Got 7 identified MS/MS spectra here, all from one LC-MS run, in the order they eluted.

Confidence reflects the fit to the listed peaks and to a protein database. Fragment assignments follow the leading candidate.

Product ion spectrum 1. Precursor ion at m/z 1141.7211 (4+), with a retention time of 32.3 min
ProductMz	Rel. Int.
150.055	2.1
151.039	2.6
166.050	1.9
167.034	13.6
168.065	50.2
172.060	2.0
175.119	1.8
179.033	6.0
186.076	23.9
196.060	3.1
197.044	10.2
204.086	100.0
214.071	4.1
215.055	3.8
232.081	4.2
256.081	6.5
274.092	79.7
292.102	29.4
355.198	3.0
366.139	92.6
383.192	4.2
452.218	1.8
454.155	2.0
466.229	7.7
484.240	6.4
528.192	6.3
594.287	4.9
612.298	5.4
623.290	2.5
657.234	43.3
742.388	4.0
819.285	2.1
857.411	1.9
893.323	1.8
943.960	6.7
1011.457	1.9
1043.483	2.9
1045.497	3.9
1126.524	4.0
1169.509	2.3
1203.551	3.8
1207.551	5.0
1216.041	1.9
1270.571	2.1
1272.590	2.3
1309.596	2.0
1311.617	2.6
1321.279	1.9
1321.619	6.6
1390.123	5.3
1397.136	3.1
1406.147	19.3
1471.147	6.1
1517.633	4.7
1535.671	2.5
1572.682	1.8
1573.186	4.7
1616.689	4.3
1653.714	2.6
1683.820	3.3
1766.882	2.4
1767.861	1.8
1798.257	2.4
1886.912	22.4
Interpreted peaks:
  168.07 oxonium HexNAc-2H2O
  175.12 y(1)
  186.08 oxonium HexNAc-H2O
  204.09 oxonium HexNAc
  366.14 oxonium HexHexNAc
  528.19 oxonium Hex2HexNAc
  742.39 y(5)
  857.41 y(6)
  943.96 Y1^2
  1043.48 y(8)
  1045.50 Y2^2
  1126.52 Y3^2
  1207.55 Y4^2
  1272.59 y(10)
  1683.82 Y0
  1886.91 Y1
Suggested sequence: LANLTQGEDQYYLR plus an N-glycan near 2880 Da; its composition is open
How sure: 90%

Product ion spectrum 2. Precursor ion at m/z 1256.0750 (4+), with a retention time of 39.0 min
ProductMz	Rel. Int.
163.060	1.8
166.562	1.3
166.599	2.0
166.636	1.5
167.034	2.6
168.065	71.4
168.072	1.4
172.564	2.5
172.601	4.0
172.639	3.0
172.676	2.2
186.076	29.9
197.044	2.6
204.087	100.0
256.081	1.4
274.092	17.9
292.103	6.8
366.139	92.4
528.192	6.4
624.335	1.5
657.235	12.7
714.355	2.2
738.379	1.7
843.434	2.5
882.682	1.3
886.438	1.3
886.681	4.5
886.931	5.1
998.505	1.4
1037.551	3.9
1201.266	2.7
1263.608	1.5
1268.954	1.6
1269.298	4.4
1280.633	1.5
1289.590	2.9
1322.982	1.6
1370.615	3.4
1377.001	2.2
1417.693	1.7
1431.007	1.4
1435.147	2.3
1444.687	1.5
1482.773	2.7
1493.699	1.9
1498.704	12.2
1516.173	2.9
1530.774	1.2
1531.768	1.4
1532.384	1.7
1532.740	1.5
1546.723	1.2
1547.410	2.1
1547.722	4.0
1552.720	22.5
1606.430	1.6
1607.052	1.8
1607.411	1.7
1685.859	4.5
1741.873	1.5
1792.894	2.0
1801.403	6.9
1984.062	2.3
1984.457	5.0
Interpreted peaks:
  168.07 oxonium HexNAc-2H2O
  186.08 oxonium HexNAc-H2O
  204.09 oxonium HexNAc
  366.14 oxonium HexHexNAc
  528.19 oxonium Hex2HexNAc
  624.34 y(5)
  738.38 y(6)
  1037.55 y(8)
  1201.27 Y1^3
  1263.61 y(10)-NH3
  1268.95 Y2^3
  1269.30 Y2^3+i
  1280.63 y(10)
  1322.98 Y3^3
  1377.00 Y4^3
  1417.69 y(11)
  1431.01 Y5^3
  1530.77 y(12)
  1531.77 y(12)+i
  1801.40 Y1^2
Suggested sequence: EEQYNSTYRVVSVLTVLHQDWLNGKEYK with an N-glycan of about 1623 Da, composition not settled
How sure: 90%

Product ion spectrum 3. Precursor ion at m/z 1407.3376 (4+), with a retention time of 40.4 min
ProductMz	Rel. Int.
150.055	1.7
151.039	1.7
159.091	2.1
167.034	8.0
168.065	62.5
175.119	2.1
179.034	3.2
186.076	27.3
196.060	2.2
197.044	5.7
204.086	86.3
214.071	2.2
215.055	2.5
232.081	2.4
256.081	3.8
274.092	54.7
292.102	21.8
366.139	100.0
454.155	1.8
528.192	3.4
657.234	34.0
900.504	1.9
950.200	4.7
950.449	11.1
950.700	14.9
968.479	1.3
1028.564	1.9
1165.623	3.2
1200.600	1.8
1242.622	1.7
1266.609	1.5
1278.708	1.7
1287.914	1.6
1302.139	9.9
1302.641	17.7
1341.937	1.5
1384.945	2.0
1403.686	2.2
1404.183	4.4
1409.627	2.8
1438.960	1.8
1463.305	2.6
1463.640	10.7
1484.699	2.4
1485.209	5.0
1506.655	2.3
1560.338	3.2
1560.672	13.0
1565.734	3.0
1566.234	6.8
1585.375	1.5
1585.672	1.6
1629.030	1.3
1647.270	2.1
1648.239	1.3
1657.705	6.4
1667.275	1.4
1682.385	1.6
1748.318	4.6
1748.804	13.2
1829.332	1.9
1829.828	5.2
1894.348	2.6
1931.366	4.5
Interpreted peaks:
  168.07 oxonium HexNAc-2H2O
  175.12 y(1)
  186.08 oxonium HexNAc-H2O
  204.09 oxonium HexNAc
  274.09 oxonium NeuAc-H2O
  292.10 oxonium NeuAc
  366.14 oxonium HexHexNAc
  528.19 oxonium Hex2HexNAc
  657.23 oxonium HexHexNAcNeuAc
  900.50 y(7)
  1028.56 y(8)
  1165.62 y(9)
  1200.60 Y0^2
  1278.71 y(10)
  1302.14 Y1^2
  1302.64 Y1^2+i
  1403.69 Y2^2
  1404.18 Y2^2+i
  1484.70 Y3^2
  1485.21 Y3^2+i
  1565.73 Y4^2
  1566.23 Y4^2+i
Suggested sequence: FN(+3226.13)LTETSEAEIHQSFQHLLR
How sure: 90%
Calculated monoisotopic mass: 5625.3192 Da
Bonds covered: 5 of 19

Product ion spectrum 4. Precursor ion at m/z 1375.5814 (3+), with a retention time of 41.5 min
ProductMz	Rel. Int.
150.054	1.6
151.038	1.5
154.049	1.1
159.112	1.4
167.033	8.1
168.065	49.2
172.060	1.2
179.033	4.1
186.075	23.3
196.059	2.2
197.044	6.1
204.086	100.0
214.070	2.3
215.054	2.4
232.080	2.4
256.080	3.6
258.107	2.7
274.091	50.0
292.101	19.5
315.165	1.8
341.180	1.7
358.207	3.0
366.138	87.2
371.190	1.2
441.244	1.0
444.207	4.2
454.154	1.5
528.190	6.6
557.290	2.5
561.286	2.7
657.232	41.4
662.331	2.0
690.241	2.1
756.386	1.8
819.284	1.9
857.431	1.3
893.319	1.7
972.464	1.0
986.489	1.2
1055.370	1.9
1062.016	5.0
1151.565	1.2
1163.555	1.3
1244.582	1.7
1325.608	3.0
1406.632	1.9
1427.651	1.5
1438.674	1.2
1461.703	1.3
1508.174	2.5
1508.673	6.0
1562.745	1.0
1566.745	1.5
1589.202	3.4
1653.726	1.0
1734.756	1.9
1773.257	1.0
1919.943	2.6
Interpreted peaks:
  159.11 a(2)
  168.07 oxonium HexNAc-2H2O
  186.08 oxonium HexNAc-H2O
  204.09 oxonium HexNAc
  258.11 int(QE)
  274.09 oxonium NeuAc-H2O
  292.10 oxonium NeuAc
  315.17 b(3)
  341.18 y(3)-NH3
  358.21 y(3)
  366.14 oxonium HexHexNAc
  371.19 int(QEI)
  441.24 y(4)-H2O
  444.21 b(4)
  528.19 oxonium Hex2HexNAc
  557.29 b(5)
  657.23 oxonium HexHexNAcNeuAc
  756.39 b(7)
  857.43 b(8)
  986.49 b(9)-H2O
  1062.02 Y1^2
  1151.57 b(10)
  1163.56 Y2^2
  1244.58 Y3^2
  1325.61 Y4^2
  1406.63 Y5^2
  1461.70 b(12)
  1562.75 b(13)
  1919.94 Y0
Suggested sequence: SVQEIQATFFYFTPN(+2204.77)K
How sure: 90%
Calculated monoisotopic mass: 4123.7190 Da
Bonds covered: 8 of 15

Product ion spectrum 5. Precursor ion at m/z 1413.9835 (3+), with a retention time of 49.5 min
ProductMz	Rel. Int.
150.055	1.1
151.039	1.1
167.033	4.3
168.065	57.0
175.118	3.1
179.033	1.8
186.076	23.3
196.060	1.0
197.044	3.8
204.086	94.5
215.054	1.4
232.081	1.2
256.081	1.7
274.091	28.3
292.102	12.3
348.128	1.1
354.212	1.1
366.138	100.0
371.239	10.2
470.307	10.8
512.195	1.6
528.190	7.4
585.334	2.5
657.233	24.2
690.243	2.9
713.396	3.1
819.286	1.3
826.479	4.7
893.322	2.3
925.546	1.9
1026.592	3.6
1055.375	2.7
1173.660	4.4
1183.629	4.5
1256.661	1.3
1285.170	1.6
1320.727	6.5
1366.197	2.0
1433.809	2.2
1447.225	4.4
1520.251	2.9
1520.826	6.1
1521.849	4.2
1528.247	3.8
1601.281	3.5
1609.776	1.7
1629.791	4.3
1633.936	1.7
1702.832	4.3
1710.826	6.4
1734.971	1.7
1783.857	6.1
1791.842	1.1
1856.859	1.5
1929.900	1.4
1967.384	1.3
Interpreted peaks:
  168.07 oxonium HexNAc-2H2O
  175.12 y(1)
  186.08 oxonium HexNAc-H2O
  204.09 oxonium HexNAc
  354.21 y(3)-NH3
  366.14 oxonium HexHexNAc
  371.24 y(3)
  470.31 y(4)
  512.20 oxonium HexHexNAcFuc
  528.19 oxonium Hex2HexNAc
  585.33 y(5)
  713.40 y(6)
  826.48 y(7)
  925.55 y(8)
  1026.59 y(9)
  1173.66 y(10)
  1183.63 Y1^2
  1256.66 Y1+Fuc^2
  1285.17 Y2^2
  1320.73 y(11)
  1366.20 Y3^2
  1433.81 y(12)
  1447.23 Y4^2
  1528.25 Y5^2
  1633.94 y(14)
  1734.97 y(15)
Suggested sequence: VSNQTLSLFFTVLQDVPVR plus an N-glycan near 2077 Da; its composition is open
How sure: 90%

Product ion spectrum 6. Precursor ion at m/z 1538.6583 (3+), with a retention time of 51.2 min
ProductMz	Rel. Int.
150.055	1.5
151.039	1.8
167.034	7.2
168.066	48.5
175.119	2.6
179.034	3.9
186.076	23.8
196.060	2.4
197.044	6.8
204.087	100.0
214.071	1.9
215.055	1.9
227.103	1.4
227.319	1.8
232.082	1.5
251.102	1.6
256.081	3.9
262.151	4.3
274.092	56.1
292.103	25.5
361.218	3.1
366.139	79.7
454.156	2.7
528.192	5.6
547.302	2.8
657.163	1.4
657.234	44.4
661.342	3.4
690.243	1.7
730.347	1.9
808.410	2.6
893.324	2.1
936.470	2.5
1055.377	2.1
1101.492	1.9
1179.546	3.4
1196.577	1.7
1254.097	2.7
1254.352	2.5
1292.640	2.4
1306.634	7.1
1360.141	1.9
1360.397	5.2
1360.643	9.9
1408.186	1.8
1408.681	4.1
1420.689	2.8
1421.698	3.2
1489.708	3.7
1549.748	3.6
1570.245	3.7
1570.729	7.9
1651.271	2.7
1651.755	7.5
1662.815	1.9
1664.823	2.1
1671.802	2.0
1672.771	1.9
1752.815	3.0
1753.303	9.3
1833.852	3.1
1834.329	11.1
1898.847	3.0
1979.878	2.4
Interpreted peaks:
  168.07 oxonium HexNAc-2H2O
  175.12 y(1)
  186.08 oxonium HexNAc-H2O
  204.09 oxonium HexNAc
  262.15 y(2)
  274.09 oxonium NeuAc-H2O
  292.10 oxonium NeuAc
  361.22 y(3)
  366.14 oxonium HexHexNAc
  528.19 oxonium Hex2HexNAc
  547.30 y(4)
  657.23 oxonium HexHexNAcNeuAc
  661.34 y(5)
  730.35 b(7)-NH3
  808.41 y(6)
  936.47 y(7)
  1179.55 y(9)
  1292.64 y(10)
  1306.63 Y1^2
  1408.19 Y2^2
  1408.68 Y2^2+i
  1420.69 y(11)
  1421.70 y(11)+i
  1549.75 y(12)
  1570.25 Y4^2
  1651.27 Y5^2
  1662.82 y(13)
Suggested sequence: MLN(+2204.77)TSSLLEQLNEQFNWVSR
How sure: 90%
Calculated monoisotopic mass: 4612.9519 Da
Bonds covered: 12 of 19

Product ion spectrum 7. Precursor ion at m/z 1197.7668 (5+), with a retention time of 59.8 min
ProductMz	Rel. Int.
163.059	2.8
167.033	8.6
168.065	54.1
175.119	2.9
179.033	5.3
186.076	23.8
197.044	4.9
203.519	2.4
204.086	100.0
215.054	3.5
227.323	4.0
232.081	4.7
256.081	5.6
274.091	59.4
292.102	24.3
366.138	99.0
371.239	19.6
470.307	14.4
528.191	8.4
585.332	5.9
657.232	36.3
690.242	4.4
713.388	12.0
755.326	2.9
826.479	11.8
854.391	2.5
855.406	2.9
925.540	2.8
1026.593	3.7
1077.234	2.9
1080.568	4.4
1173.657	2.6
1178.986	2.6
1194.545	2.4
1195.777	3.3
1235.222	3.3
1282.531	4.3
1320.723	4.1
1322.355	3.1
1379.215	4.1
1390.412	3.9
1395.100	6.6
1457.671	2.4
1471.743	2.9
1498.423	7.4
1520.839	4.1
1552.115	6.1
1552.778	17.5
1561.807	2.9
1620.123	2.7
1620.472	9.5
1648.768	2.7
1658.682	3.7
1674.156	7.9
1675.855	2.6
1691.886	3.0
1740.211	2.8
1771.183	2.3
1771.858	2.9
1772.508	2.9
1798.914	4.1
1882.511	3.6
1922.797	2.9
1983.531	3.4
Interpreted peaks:
  168.07 oxonium HexNAc-2H2O
  175.12 y(1)
  186.08 oxonium HexNAc-H2O
  204.09 oxonium HexNAc
  366.14 oxonium HexHexNAc
  371.24 y(3)
  470.31 y(4)
  528.19 oxonium Hex2HexNAc
  585.33 y(5)
  713.39 y(6)
  755.33 b(7)
  826.48 y(7)
  854.39 b(8)
  925.54 y(8)
  1026.59 y(9)
  1080.57 b(10)
  1173.66 y(10)
  1320.72 y(11)
  1322.36 Y1^3
  1471.74 b(13)
  1520.84 y(13)
  1552.12 Y5^3
Suggested sequence: TEVSSNHVLIYLDKVSNQTLSLFFTVLQDVPVR carrying about 2223 Da of N-glycan of unsettled composition
How sure: 90%

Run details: Conditions of this sample: material: plasma. Proteins were proteolysed with trypsin. The peptide ions were fragmented by HCD.